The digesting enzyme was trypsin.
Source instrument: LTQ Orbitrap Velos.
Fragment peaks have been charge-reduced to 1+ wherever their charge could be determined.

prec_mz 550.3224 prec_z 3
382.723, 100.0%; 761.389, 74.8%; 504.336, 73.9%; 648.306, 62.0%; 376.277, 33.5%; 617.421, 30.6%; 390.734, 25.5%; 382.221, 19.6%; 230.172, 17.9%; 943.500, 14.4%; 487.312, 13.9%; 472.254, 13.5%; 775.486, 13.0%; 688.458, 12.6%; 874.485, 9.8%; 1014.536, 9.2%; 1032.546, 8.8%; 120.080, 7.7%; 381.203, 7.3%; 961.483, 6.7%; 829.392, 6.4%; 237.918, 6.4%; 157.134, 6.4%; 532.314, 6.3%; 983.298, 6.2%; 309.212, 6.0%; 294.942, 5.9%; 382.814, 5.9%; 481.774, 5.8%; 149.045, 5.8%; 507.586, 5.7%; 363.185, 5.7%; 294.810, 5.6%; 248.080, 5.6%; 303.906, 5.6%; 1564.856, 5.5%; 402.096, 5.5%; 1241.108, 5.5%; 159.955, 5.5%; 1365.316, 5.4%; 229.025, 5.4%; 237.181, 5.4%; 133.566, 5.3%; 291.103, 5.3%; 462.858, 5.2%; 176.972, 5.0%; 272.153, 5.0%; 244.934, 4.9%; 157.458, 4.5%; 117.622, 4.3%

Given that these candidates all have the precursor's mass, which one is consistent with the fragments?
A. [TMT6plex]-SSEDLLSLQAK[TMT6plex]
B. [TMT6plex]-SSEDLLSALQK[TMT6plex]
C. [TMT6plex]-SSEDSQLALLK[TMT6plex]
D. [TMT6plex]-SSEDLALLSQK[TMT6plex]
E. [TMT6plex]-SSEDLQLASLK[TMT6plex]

The answer is B. For the b and y ions, the match counts are 6 for A, 9 for B, 2 for C, 4 for D and 3 for E.

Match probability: 99%
Fragment annotation: 230.172 whole tag; 309.212 y3(2+); 376.277 y1; 487.312 y2-NH3; 504.336 y2; 617.421 y3; 648.306 b4; 688.458 y4; 761.389 b5; 775.486 y5; 943.500 b7-H2O; 1014.536 b8-H2O; 1032.546 b8